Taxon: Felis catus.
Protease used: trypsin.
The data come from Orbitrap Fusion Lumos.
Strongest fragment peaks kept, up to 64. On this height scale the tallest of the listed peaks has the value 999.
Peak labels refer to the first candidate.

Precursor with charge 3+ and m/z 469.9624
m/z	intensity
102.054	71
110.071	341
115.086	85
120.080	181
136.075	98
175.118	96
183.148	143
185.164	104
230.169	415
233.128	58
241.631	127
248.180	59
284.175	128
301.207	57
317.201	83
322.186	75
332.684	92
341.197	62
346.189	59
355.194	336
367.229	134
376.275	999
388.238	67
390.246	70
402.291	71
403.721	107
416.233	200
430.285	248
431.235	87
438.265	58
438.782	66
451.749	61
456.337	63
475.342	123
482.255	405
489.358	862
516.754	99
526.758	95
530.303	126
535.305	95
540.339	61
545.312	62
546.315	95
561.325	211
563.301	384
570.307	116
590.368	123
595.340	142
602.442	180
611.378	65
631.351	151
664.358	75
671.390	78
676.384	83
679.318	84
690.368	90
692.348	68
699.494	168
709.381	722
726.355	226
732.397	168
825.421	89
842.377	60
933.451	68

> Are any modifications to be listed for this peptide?
Yes, the peptide carries a TMT 6/10/11-plex tag on the N-terminus and a TMT 6/10/11-plex tag on K8.

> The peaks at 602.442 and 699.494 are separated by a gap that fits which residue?
Measured gap 97.052 versus residue mass 97.053: a match to proline (P).

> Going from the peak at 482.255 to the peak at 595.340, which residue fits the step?
The residue matching the gap of 113.085 is leucine or isoleucine (L/I), residue mass 113.084.

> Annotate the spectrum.
  376.275 y1
  489.358 y2
  602.442 y3
  699.494 y4
  367.229 b1
  482.255 b2
  241.631 b2^2
  595.340 b3
  709.381 b4
  355.194 b4^2
  403.721 b5^2
  692.348 b4-NH3
  346.189 b4-H2O^2
  451.749 b6-NH3^2
  110.071 Imm-H
  230.169 cleaved tag

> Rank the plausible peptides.
(tmt)-HDLNPLIK(tmt)
Estimated confidence: very high, 99%

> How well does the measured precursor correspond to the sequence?
The calculated m/z is 469.9623, so the error is +0.2 ppm.

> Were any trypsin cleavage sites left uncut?
No, none.

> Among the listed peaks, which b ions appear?
b1, b2, b3, b4 and b5.

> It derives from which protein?
Insulin like growth factor 2 receptor (IGF2R, A0ABI7ZK70), residues 185 to 192.